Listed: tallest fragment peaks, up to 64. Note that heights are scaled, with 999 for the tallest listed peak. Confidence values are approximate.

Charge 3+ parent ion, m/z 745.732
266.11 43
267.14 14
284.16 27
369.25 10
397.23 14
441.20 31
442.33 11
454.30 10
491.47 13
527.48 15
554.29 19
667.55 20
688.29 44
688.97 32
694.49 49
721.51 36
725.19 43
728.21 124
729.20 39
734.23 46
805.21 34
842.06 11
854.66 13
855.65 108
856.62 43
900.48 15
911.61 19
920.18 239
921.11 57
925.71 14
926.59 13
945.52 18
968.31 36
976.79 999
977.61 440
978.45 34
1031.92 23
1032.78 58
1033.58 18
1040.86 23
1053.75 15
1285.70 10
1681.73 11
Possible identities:
1. [Acetyl]-LQLETEIEALKEELLFM[Oxidation]K (0.80)
Precursor neutral mass: 2234.174 Da
Annotation:
441.20: y3
805.21: y13++
855.65: y14++
920.18: y15++
976.79: y16++
1040.86: y17++
284.16: b2
397.23: b3
266.11: b2-H2O
728.21: a6
442.33: y3 iso1

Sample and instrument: Organism(s): Homo sapiens. CHAPS lysis, anti-NRBP1/2 or IgG immunoprecipitation on Protein G Dynabeads, 4–12% Bis-Tris gel, in-gel trypsin digestion; nanoLC C18 on LTQ Orbitrap XL (TOP5) or Orbitrap Elite (TOP25), data-dependent acquisition. Conditions of this sample: strain: MCF-7; material: cells; extract: immunoprecipitate, in-gel trypsin digest. Enzymatic digestion was performed using trypsin. Expect fragment mass errors of up to 0.5 m/z.